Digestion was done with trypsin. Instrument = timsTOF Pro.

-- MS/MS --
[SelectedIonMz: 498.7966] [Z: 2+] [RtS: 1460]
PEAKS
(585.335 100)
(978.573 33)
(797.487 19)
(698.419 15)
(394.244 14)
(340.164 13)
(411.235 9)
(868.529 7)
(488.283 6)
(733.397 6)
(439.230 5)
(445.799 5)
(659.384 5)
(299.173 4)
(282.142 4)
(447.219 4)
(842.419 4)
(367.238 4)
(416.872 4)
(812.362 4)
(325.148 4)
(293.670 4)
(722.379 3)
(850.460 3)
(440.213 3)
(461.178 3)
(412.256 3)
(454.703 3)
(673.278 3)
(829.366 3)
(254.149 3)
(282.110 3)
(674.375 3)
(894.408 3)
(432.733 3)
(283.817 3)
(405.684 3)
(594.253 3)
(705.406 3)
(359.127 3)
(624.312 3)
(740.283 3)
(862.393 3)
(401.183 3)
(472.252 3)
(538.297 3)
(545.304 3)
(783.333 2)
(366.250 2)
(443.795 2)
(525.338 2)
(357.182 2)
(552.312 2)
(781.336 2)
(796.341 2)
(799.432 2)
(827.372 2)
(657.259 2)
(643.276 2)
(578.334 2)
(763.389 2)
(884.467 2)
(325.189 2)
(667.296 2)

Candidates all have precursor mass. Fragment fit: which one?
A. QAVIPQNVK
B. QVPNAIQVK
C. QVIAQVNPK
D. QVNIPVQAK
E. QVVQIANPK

Answer: A
Matching b and y ions: 7 for A, 3 for B, 3 for C, 2 for D and 1 for E.

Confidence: high
Explained peaks: 282.142 [b3-NH3]; 299.173 [b3]; 340.164 [internal PQN]; 394.244 [b4-H2O]; 412.256 [b4]; 439.230 [internal PQNV]; 488.283 [y4]; 585.335 [y5]; 698.419 [y6]; 733.397 [b7-H2O]; 797.487 [y7]; 868.529 [y8]